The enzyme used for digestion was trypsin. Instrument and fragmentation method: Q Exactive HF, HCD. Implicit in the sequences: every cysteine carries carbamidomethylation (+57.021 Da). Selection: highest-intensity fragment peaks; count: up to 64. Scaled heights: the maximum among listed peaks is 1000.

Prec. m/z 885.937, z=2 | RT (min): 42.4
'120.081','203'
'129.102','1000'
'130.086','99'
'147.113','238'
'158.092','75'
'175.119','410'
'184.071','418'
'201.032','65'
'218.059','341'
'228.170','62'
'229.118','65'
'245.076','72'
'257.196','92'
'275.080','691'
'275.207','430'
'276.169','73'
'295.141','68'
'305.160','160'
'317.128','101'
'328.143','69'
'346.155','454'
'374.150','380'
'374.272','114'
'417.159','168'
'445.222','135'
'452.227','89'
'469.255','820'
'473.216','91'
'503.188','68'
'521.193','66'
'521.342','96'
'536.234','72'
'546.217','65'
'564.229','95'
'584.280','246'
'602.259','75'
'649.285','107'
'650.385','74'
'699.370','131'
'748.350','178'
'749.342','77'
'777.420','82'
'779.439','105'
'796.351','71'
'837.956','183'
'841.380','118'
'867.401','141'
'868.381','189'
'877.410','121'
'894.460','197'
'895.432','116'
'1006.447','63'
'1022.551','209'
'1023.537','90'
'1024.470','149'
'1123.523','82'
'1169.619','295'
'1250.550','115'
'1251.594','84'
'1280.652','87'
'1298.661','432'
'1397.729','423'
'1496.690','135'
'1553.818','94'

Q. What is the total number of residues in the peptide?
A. 15 amino acid residues.

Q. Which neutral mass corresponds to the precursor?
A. Take the m/z, subtract 1.00728, multiply what remains by 2, and you get 1769.859 Da.

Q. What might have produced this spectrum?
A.
  GCGVVEFKDEEFVKK [0.99]

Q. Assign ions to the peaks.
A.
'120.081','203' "imm F"
'129.102','1000' "y1-H2O"
'130.086','99' "y1-NH3"
'147.113','238' "y1"
'158.092','75' "none"
'175.119','410' "none"
'184.071','418' "none"
'201.032','65' "none"
'218.059','341' "b2"
'228.170','62' "internal VK"
'229.118','65' "internal VE"
'245.076','72' "internal DE"
'257.196','92' "y2-H2O"
'275.080','691' "b3"
'275.207','430' "y2"
'276.169','73' "internal FK"
'295.141','68' "none"
'305.160','160' "none"
'317.128','101' "internal CGV"
'328.143','69' "none"
'346.155','454' "a4"
'374.150','380' "b4"
'374.272','114' "y3"
'417.159','168' "none"
'445.222','135' "a5"
'452.227','89' "none"
'469.255','820' "none"
'473.216','91' "b5"
'503.188','68' "none"
'521.193','66' "none"
'521.342','96' "y4"
'536.234','72' "none"
'546.217','65' "none"
'564.229','95' "none"
'584.280','246' "none"
'602.259','75' "b6"
'649.285','107' "none"
'650.385','74' "y5"
'699.370','131' "y11^2"
'748.350','178' "none"
'749.342','77' "none"
'777.420','82' "y13^2"
'779.439','105' "none"
'796.351','71' "none"
'837.956','183' "none"
'841.380','118' "none"
'867.401','141' "none"
'868.381','189' "none"
'877.410','121' "none"
'894.460','197' "y7"
'895.432','116' "none"
'1006.447','63' "none"
'1022.551','209' "y8"
'1023.537','90' "none"
'1024.470','149' "none"
'1123.523','82' "none"
'1169.619','295' "y9"
'1250.550','115' "none"
'1251.594','84' "none"
'1280.652','87' "y10-H2O"
'1298.661','432' "y10"
'1397.729','423' "y11"
'1496.690','135' "none"
'1553.818','94' "y13"

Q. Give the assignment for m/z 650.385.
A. Identity of m/z 650.385: y5 - the last 5 residues (EFVKK), charge 1+.

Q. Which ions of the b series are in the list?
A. b2, b3, b4, b5 and b6.

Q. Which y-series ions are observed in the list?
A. y1, y2, y3, y4, y5, y7, y8, y9, y10, y11 and y13.

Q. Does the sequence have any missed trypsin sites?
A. 2, located after K8 and K14.